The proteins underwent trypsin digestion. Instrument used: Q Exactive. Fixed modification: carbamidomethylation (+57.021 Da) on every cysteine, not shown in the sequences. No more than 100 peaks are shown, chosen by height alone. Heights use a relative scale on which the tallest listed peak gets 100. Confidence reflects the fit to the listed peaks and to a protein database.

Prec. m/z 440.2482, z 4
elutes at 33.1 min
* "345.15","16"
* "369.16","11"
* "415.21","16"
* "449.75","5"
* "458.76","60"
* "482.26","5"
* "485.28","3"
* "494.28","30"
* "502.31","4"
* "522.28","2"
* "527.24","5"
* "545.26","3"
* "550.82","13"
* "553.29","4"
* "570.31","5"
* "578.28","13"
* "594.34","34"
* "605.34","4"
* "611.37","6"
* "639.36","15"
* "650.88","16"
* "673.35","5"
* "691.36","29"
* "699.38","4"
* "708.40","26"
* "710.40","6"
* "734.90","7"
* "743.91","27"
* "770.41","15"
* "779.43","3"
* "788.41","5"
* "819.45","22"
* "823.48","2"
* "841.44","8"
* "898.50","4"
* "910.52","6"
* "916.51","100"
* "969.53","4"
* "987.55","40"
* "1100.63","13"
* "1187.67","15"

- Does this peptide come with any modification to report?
  No, none to report.

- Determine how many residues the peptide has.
  Peptide length = 16 residues.

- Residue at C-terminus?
  That is lysine (K).

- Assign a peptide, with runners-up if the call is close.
  ISAADLSLAPKLYHMK, 0.99

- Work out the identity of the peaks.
  y3 415.21
y7++ 458.76
y8++ 494.28
y9++ 550.82
b6-H2O 553.29
y4 578.28
y10++ 594.34
internal PKLYH 639.36
y11++ 650.88
y5 691.36
y12-H2O++ 699.38
y12++ 708.40
y13-H2O++ 734.90
y13++ 743.91
internal PKLYHM 770.41
y14++ 779.43
y6 819.45
y7 916.51
y8 987.55
y9 1100.63
y10 1187.67